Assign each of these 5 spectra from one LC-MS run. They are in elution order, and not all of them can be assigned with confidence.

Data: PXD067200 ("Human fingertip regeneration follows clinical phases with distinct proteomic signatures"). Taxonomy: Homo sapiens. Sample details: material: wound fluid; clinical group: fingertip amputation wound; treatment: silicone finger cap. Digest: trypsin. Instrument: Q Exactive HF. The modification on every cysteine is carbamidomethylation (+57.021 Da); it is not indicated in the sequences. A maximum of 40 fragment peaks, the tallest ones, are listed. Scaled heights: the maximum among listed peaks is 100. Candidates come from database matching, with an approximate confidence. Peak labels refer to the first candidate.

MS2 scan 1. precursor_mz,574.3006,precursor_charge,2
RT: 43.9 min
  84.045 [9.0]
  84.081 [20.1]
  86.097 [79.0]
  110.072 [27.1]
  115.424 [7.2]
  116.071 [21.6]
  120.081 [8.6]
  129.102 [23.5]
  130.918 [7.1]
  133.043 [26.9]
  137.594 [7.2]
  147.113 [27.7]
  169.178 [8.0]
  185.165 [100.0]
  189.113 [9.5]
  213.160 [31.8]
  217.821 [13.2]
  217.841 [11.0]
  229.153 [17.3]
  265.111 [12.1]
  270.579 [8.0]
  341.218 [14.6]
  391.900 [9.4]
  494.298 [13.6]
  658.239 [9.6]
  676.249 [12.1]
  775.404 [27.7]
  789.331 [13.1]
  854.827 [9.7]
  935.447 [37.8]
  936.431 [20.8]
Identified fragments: 147.113 y(1) +K, 494.298 y(4) +SFI, 775.404 y(7) +GSH, 935.447 y(8) +C, 213.160 b(2) +LV, 129.102 y(1)-H2O, 185.165 a(2), 84.081 imm(K-NH3), 86.097 imm(L/I), 110.072 imm(H), 120.081 imm(F), 133.043 imm(C(cam))
Candidates, best first:
1. LVCGSHSFIK (confidence 0.80)
2. another sequence or form (confidence 0.20)

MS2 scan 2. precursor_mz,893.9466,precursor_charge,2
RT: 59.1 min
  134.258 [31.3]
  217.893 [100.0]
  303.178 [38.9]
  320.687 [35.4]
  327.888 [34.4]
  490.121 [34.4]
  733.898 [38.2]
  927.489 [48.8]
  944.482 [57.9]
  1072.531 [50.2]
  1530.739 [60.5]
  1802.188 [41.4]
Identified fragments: 303.178 y(2) +QR, 944.482 y(9), 1072.531 y(10) +Q, 1530.739 y(14)
Candidates, best first:
1. KQCANLQAAIADAEQR (confidence 0.90)
Matched intensity: 36%

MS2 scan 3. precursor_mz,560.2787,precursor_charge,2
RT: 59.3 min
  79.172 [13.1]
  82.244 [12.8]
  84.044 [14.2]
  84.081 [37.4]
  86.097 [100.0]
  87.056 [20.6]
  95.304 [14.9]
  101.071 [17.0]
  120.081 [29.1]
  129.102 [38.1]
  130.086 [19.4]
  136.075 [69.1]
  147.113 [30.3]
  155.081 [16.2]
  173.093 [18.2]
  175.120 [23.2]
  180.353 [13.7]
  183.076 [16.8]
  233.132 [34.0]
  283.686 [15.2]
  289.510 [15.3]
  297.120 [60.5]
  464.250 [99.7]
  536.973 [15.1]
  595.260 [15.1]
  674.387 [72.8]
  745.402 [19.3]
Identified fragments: nothing assigned
Candidates, best first: none found

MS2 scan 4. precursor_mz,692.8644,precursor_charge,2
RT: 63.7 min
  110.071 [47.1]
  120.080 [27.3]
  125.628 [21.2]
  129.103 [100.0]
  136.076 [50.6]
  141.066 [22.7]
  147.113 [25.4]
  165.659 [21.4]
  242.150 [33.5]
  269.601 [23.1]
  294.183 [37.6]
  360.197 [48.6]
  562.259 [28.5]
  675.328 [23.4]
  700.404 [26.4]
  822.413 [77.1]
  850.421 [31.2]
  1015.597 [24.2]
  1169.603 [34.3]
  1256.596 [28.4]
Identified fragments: 360.197 y(3) +GQR, 562.259 y(5) +SD, 822.413 y(7) +FL, 1169.603 y(10) +FSI, 120.080 imm(F)
Candidates, best first:
1. KSFSIFLSDGQR (confidence 0.90)
Matched intensity: 29%
Source protein: Desmocollin-1 (DSC1, Q08554)
Residues: 90-101

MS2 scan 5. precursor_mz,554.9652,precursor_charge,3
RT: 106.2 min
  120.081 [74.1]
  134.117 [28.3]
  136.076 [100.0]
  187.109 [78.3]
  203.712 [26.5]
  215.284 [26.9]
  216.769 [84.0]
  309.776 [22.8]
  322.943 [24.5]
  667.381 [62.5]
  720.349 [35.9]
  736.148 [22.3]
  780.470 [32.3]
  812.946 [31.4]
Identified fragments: 667.381 y(5), 780.470 y(6) +L, 720.349 b(6), 120.081 imm(F), 136.076 imm(Y)
Candidates, best first:
1. KVDFTEYLLM(ox)IFK (confidence 0.90)
Matched intensity: 47%
Source protein: Hornerin (HRNR, Q86YZ3)
Residues: 68-80